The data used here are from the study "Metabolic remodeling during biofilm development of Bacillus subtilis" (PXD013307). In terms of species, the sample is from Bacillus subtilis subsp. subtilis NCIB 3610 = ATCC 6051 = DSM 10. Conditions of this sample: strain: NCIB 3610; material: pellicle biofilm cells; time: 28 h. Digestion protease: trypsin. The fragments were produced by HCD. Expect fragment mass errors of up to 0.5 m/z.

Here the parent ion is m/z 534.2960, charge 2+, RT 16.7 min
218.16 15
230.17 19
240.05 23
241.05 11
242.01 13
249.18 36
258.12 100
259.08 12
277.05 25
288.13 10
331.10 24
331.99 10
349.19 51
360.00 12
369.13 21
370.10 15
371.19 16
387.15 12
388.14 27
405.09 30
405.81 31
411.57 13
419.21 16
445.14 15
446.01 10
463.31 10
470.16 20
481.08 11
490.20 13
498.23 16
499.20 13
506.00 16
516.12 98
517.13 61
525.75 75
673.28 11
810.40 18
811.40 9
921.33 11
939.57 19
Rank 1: KEHVENLAK (confident, 99%)
Mods: none
Calculated monoisotopic mass: 1066.5771 Da
Species: Bacillus subtilis
Neutral mass: 1066.577 Da
Ion assignments: {"218.16": "y2", "230.17": "a2", "240.05": "b2-H2O", "258.12": "b2", "331.10": "y3", "405.81": "y7++", "445.14": "y4", "470.16": "y8++", "673.28": "y6", "810.40": "y7", "811.40": "y7 isotope", "921.33": "b8", "939.57": "y8"}